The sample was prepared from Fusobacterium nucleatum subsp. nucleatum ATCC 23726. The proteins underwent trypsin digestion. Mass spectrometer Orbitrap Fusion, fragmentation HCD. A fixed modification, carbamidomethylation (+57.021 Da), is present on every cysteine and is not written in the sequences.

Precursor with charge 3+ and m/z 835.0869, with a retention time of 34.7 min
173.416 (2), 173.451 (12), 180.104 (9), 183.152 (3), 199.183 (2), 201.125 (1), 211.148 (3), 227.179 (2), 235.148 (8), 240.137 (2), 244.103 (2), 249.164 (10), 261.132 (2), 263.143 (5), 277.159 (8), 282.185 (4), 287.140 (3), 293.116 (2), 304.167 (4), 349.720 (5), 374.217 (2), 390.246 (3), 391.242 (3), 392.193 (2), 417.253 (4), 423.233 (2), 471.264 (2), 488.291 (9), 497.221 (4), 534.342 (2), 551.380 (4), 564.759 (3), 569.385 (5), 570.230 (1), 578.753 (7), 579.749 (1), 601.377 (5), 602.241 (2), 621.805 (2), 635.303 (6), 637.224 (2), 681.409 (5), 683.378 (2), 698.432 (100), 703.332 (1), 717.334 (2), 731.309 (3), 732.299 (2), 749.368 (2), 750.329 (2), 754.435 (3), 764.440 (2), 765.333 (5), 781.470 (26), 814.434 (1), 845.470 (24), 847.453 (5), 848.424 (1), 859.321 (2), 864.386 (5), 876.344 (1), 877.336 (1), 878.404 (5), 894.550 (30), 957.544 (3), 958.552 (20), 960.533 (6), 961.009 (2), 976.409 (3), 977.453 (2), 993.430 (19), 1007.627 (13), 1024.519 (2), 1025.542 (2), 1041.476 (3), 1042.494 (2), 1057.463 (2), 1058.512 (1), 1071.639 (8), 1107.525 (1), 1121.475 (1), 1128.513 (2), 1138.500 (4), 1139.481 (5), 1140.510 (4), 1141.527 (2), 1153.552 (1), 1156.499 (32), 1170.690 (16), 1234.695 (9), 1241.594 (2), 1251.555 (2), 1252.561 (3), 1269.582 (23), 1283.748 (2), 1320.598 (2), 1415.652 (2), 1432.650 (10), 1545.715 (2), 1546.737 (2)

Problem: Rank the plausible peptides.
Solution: VYEKDNDEYIYILM(ox)PLALRE
P(correct): 99%

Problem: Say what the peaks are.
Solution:
internal PL-CO	183.152
internal IL-CO	199.183
internal PL	211.148
internal IL	227.179
a_2	235.148
internal YI-CO	249.164
internal LM(ox)	261.132
b_2	263.143
internal YI	277.159
internal PLA	282.185
y_2-NH3	287.140
internal YE	293.116
y_2	304.167
y_6²⁺	349.720
internal ILM(ox)	374.217
internal IYI	390.246
b_3	392.193
y_3	417.253
y_7²⁺	423.233
y_4-NH3	471.264
y_4	488.291
b_8²⁺	497.221
b_9²⁺	578.753
y_5	601.377
y_6-NH3	681.409
y_6	698.432
y_7-CH4SO	781.470
y_7	845.470
b_7	864.386
y_8-CH4SO	894.550
y_8	958.552
b_8-NH3	976.409
b_8	993.430
y_9	1071.639
b_9-H2O	1138.500
b_9-NH3	1139.481
b_9	1156.499
y_10	1234.695
a_10	1241.594
b_10-NH3	1252.561
b_10	1269.582
b_11	1432.650